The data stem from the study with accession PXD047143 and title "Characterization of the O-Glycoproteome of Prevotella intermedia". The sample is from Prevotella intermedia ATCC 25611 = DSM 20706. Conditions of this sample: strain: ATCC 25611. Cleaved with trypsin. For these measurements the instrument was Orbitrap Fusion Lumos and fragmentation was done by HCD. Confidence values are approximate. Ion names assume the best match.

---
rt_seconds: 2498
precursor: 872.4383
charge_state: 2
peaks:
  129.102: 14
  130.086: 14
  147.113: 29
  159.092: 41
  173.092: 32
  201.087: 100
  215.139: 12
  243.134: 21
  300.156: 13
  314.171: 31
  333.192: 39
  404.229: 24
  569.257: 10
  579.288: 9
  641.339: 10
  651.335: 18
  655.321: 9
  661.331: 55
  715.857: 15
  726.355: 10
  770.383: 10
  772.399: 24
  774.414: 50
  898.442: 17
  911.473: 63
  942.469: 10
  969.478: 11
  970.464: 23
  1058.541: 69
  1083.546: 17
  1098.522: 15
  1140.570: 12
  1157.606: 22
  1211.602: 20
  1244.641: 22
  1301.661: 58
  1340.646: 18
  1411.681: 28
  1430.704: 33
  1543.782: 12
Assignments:
y1	147.11
y2	333.19
y3	404.23
y6	661.33
y7	774.41
y8	911.47
y9	1058.54
y10	1157.61
y11	1244.64
y12	1301.66
y12^2	651.34
y13	1430.70
y13^2	715.86
y14	1543.78
y14^2	772.40
b2	201.09
b3	314.17
b9	970.46
b10	1083.55
b11	1140.57
b12	1211.60
b13	1340.65
b14	1411.68
y1-H2O	129.10
y1-NH3	130.09
b6-H2O	569.26
a2	173.09
a9	942.47
int(EL-CO)	215.14
int(EL)	243.13
int(LEG)	300.16
imm W	159.09
Putative peptide: AELEGSVFHLGAEAWK
Confidence: firm
Chemical formula: C80H118N20O24
Monoisotopic mass: 1742.8628 Da
Share of listed intensity explained: 91%
Protein match: Triosephosphate isomerase (tpiA, A0A2M8TS90)
Stretches of unproven order: A1-E2